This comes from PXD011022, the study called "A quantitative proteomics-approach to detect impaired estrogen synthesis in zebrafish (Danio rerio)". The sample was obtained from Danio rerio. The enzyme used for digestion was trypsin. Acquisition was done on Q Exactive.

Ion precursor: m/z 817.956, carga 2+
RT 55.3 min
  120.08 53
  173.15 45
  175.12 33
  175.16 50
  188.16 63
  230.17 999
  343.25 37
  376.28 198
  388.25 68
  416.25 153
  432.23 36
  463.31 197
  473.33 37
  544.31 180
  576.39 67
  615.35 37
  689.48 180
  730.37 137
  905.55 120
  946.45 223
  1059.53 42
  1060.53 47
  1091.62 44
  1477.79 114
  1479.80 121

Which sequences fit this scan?
[TMT6plex]-WQADTDLLSK[TMT6plex] (99%)

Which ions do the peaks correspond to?
230.17  tag ion
376.28  y1
388.25  a1
416.25  b1
463.31  y2
544.31  b2
576.39  y3
615.35  b3
689.48  y4
730.37  b4
905.55  y6
946.45  b6
1059.53  b7
1060.53  b7 M+1
1091.62  y8

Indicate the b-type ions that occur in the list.
b1, b2, b3, b4, b6 and b7.

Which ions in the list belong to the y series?
y1, y2, y3, y4, y6 and y8.